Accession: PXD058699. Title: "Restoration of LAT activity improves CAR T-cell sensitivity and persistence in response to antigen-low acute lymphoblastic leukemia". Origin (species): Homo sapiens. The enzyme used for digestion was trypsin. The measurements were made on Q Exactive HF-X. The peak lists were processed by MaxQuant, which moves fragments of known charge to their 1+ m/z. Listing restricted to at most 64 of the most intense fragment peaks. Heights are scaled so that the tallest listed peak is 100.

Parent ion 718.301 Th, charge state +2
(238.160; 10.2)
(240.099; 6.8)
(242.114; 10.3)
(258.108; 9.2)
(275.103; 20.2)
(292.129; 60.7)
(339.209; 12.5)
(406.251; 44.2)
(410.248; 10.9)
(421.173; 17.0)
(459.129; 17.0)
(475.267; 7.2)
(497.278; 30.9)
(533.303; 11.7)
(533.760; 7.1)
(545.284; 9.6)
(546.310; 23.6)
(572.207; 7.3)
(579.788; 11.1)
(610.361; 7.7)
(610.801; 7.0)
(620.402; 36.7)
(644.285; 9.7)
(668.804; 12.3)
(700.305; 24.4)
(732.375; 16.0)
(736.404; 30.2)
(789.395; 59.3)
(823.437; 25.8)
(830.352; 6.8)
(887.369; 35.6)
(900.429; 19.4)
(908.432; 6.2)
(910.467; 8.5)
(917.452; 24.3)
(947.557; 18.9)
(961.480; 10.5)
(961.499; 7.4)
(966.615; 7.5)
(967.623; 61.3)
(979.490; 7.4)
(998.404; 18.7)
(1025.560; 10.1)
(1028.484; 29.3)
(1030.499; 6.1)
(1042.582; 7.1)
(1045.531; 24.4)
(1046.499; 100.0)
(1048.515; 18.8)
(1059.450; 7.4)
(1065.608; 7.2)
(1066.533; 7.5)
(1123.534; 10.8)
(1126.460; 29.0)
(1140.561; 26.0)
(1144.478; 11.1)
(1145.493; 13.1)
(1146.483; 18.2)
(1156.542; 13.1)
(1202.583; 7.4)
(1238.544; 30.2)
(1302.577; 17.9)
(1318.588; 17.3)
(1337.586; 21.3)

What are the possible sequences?
  YQEQGGEAS[Phospho]PQR[Label:13C(6)]: near certain, 99%

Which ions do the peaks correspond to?
406.251 -> y3 | 644.285 -> y5 | 830.352 -> y7 | 887.369 -> y8 | 1144.478 -> y10 | 292.129 -> b2 | 421.173 -> b3 | 475.267 -> y4-H3PO4 | 546.310 -> y5-H3PO4 | 732.375 -> y7-H3PO4 | 789.395 -> y8-H3PO4 | 917.452 -> y9-H3PO4 | 998.404 -> y9-NH3 | 1046.499 -> y10-H3PO4 | 1126.460 -> y10-H2O | 275.103 -> b2-NH3 | 240.099 -> internal-GEA-H2O | 258.108 -> internal-GEA

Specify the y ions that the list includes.
y3, y5, y7, y8 and y10.

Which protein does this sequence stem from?
Drebrin-like protein (DBNL, Q9UJU6), residues 224 to 235.

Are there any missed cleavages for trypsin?
Zero.

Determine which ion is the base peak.
The ion y10-H3PO4 accounts for m/z 1046.499: the last 10 residues (EQGGEASPQR), charge 1+ after loss of phosphoric acid.